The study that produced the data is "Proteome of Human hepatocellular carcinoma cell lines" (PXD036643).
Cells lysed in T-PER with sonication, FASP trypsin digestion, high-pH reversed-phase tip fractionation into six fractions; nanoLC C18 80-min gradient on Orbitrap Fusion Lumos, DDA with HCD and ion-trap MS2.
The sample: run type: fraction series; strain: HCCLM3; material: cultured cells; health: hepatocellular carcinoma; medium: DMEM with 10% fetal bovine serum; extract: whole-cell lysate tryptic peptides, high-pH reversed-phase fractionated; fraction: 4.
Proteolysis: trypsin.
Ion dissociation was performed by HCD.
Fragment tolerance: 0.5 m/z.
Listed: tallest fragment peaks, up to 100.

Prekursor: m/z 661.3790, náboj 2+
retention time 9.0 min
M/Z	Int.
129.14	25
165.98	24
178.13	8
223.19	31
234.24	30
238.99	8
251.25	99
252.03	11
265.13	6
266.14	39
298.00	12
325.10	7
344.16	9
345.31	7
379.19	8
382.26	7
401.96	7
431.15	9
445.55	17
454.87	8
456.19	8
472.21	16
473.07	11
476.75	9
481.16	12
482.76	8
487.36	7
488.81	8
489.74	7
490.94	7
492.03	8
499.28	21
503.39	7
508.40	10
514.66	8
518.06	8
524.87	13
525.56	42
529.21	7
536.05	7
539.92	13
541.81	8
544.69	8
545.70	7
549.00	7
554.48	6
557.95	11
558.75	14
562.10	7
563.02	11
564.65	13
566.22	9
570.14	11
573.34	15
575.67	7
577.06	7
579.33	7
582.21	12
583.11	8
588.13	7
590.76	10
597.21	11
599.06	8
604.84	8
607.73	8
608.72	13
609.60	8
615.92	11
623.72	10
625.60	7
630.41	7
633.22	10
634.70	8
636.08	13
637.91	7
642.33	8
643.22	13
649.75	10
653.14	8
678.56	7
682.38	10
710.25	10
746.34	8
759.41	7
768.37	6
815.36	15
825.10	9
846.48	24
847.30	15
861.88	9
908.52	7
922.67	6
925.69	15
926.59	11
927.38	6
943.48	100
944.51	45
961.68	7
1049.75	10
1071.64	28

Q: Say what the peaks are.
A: y1-H2O = 129.14, a2 = 223.19, y2 = 234.24, b2 = 251.25, b3 = 379.19, y4 = 499.28, b5 = 573.34, y10++ = 604.84, y7 = 846.48, y7 iso1 = 847.30, y8 = 943.48, y8 iso1 = 944.51, y9 = 1071.64

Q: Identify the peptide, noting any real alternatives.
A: LHKPPLHHQSK (confidence 0.99)

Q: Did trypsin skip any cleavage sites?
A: None present.

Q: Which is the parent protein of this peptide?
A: Cleavage and polyadenylation specificity factor subunit 1 (CPSF1, Q10570), residues 684 to 694.